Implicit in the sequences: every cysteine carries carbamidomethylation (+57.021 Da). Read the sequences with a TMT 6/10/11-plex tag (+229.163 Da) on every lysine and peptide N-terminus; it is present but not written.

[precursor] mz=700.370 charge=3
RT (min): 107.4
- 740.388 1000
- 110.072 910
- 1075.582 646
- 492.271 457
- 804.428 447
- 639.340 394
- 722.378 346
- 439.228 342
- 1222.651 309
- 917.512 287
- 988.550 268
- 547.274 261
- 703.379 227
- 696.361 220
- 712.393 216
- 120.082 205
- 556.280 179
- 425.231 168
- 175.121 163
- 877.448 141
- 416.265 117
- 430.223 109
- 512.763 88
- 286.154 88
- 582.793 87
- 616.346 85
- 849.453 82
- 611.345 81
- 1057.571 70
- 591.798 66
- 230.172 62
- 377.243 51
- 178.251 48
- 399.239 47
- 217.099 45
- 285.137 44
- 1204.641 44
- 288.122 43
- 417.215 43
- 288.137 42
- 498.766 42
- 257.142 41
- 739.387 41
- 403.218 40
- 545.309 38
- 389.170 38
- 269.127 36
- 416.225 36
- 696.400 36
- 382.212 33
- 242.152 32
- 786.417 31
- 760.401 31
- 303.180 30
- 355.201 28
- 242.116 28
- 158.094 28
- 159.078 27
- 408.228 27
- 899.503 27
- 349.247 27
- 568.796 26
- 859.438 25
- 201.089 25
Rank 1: FDFTHFSALTSAELQR
Certainty: 0.99
Competing matches: none close
PTMs: only the fixed ones
Calculated monoisotopic mass: 2098.0686 Da
Share of listed intensity explained: 90%
Cleavages seen: 15 of 15
From protein: Alanine--tRNA ligase (alaS, Q24UT2)
Position in protein: 595-610
Protein's organism: Desulfitobacterium hafniense
Residues whose order the peaks leave open: none
Explained peaks: 110.072 H immonium; 120.082 F immonium; 158.094 y1-NH3; 159.078 internal SA; 175.121 y1; 201.089 internal AE; 230.172 whole tag; 242.152 internal LQ; 257.142 internal HF-CO; 285.137 internal HF; 286.154 y2-NH3; 288.122 internal SAE; 303.180 y2; 349.247 a1; 377.243 b1; 389.170 internal TSAE; 399.239 y3-NH3; 416.265 y3; 430.223 b5-H2O²⁺; 439.228 b5²⁺; 492.271 b2; 512.763 b6²⁺; 545.309 y4; 547.274 b7-H2O²⁺; 556.280 b7²⁺; 582.793 b8-H2O²⁺; 591.798 b8²⁺; 611.345 a3; 616.346 y5; 639.340 b3; 703.379 y6; 712.393 a4; 722.378 b4-H2O; 740.388 b4; 786.417 y7-H2O; 804.428 y7; 849.453 a5; 859.438 b5-H2O; 877.448 b5; 899.503 y8-H2O; 917.512 y8; 988.550 y9; 1057.571 y10-H2O; 1075.582 y10; 1204.641 y11-H2O; 1222.651 y11

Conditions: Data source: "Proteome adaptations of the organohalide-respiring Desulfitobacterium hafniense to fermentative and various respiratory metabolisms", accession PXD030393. The origin of the sample is Desulfitobacterium hafniense DCB-2. Desulfitobacterium hafniense strain DCB-2 was grown in six conditions (pyruvate fermentation and five respiratory combinations of electron donors: pyruvate, lactate, H2; and acceptors: fumarate, the organohalide 3-chloro-4-hydroxyphenylacetate) to identify proteins linked to each energy metabolism. Triplicate cultures (18 samples) were split over two TMT10plex sets with a pooled bridge channel, each set fractionated into 12 OFF-Gel fractions. Sample details: strain: DCB-2; material: cells; extract: OFF-Gel peptide fraction; fraction: 05. Protease: trypsin. Measured on Orbitrap Fusion Lumos (HCD).